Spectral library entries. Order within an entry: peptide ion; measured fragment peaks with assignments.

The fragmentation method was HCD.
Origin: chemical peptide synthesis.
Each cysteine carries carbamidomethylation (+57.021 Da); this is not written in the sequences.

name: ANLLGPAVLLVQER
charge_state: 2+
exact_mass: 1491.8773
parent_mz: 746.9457
mass: [169.061, 186.087, 199.180, 227.177, 243.108, 254.150, 271.177, 299.171, 304.160, 325.188, 328.200, 341.219, 356.193, 367.234, 384.259, 412.255, 424.255, 432.220, 438.272, 441.281, 452.249, 469.277, 512.811, 531.288, 541.322, 551.356, 597.862, 620.339, 644.371, 654.406, 719.407, 736.435, 737.945, 738.436, 757.456, 856.525, 927.562, 1024.615, 1081.636, 1194.720]
I: [3, 28, 2, 1, 2, 3, 4, 54, 2, 1, 2, 1, 6, 5, 4, 8, 8, 7, 2, 5, 5, 7, 9, 8, 4, 2, 3, 2, 10, 3, 3, 2, 4, 2, 20, 8, 2, 60, 100, 22]
assignment: ["b2-NH3+", "b2+", "int(LL-CO)", "int(LL)", null, null, "a3+", "b3+", "y2+", "int(GPAV)", null, "int(NLL)", null, null, "a4+", "b4+", null, "y3+", null, "a5+", "b5-NH3+", "b5+", "y9++", "y4+", "y10++", null, "y11++", "b7-NH3+", "y5+", "y12++", "b8-NH3+", "b8+", "precursor-H2O++", "precursor-NH3++", "y6+", "y7+", "y8+", "y9+", "y10+", "y11+"]
Assignment confidence: 0.99

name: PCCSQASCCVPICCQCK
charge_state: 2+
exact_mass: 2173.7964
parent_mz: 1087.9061
mass: [178.201, 258.089, 307.142, 324.103, 418.121, 458.453, 505.150, 522.177, 595.229, 615.187, 633.210, 659.268, 692.211, 704.245, 755.266, 773.265, 779.995, 791.291, 948.373, 957.376, 965.398, 1064.454, 1079.382, 1111.353, 1119.412, 1130.775, 1182.427, 1192.393, 1197.180, 1210.410, 1224.509, 1325.330, 1356.976, 1384.530, 1420.544, 1471.561, 1542.613, 1757.718, 1917.692, 1996.213]
I: [8, 12, 5, 4, 12, 4, 8, 4, 8, 5, 10, 5, 4, 10, 24, 4, 4, 6, 4, 4, 100, 9, 4, 8, 7, 4, 6, 5, 4, 24, 9, 4, 4, 9, 7, 24, 16, 6, 5, 4]
assignment: [null, "b2+", "y2+", null, "b3+", null, "b4+", null, "y4+", null, "b5+", null, null, "b6+", "y5+", "b7-H2O+", null, "b7+", "y7-NH3+", null, "y7+", "y8+", "precursor-NH3++", "b9+", null, null, null, "b10-H2O+", null, "b10+", "y9+", null, null, "y10+", "b12+", "y11+", "y12+", "y14+", "y15+", null]
Assignment confidence: 0.99